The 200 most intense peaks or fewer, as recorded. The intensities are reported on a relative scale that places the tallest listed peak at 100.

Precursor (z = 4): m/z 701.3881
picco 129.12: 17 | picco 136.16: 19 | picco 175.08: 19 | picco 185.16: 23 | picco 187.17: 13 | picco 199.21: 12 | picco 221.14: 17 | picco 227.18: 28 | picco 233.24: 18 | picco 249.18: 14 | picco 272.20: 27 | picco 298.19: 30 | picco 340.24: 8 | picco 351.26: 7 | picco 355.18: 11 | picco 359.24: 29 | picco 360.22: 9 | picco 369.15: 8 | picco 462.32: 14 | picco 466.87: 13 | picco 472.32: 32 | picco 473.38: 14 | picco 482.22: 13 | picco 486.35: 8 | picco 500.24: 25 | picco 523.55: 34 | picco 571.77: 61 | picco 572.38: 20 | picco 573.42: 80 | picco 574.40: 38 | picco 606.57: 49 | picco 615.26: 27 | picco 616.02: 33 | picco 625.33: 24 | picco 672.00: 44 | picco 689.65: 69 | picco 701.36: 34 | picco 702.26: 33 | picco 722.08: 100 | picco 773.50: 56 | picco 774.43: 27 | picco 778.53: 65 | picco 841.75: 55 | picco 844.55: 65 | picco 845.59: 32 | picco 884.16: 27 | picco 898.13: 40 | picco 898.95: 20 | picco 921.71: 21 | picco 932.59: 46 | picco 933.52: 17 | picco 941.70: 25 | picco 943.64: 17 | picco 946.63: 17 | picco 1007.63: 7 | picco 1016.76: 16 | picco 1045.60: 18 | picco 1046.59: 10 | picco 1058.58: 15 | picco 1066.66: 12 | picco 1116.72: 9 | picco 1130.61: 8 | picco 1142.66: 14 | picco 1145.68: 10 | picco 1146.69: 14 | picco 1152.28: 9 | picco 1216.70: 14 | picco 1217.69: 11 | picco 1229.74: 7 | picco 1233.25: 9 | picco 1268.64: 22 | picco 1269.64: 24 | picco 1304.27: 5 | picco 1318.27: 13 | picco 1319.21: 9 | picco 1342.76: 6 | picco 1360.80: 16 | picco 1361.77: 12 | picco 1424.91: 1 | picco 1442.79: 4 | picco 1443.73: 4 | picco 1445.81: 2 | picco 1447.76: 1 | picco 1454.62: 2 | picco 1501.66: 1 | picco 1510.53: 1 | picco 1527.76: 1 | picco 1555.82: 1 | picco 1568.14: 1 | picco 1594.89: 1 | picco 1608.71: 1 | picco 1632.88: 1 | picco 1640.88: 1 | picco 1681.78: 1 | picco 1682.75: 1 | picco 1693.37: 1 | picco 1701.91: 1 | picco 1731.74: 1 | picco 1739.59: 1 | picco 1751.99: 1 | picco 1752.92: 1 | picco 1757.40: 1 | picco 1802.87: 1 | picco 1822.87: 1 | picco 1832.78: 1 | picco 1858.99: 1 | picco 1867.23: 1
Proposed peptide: GLAHQLASPGLTTLPEASDVASITLALR
Reliability: 99%
Modified residues: none | Elemental formula: C123H208N34O40 | Theoretical neutral mass: 2801.5287 Da | Mass error: -1.9 ppm | Bonds covered: 14 of 27 | From protein: Serine/threonine-protein kinase mTOR (Mtor, Q9JLN9) | Species: Mus musculus | Neutral mass: 2801.523 Da
Labelled peaks: {"175.08": "y1 +R", "359.24": "y3 +AL", "472.32": "y4 +L", "573.42": "y5 +T", "773.50": "y7 +SI", "844.55": "y8 +A", "943.64": "y9 +V", "1058.58": "y10 +D", "1145.68": "y11 +S", "1216.70": "y12 +A", "1442.79": "y14 +PE", "722.08": "y14^2+", "932.59": "b10", "466.87": "b10^2+", "1045.60": "b11 +L", "523.55": "b11^2+", "1146.69": "b12 +T", "1360.80": "b14 +TL", "1229.74": "b13-18", "1342.76": "b14-18", "672.00": "b14-18^2+", "921.71": "b19-18^2+", "351.26": "a4", "778.53": "y15^2+ or b8", "360.22": "y3 isotope", "473.38": "y4 isotope", "574.40": "y5 isotope", "774.43": "y7 isotope", "845.59": "y8 isotope", "933.52": "b10 isotope", "1046.59": "b11 isotope", "1217.69": "y12 isotope", "1361.77": "b14 isotope", "1443.73": "y14 isotope"}

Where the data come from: The sample was obtained from Mus musculus. Sample conditions: strain: Swiss; material: brain synaptic membrane fraction; time: postnatal day 15. The digest was prepared with trypsin. Fragmentation was carried out by HCD, with Orbitrap Fusion as the instrument. Fragment masses are of low resolution, good to about 0.5 m/z.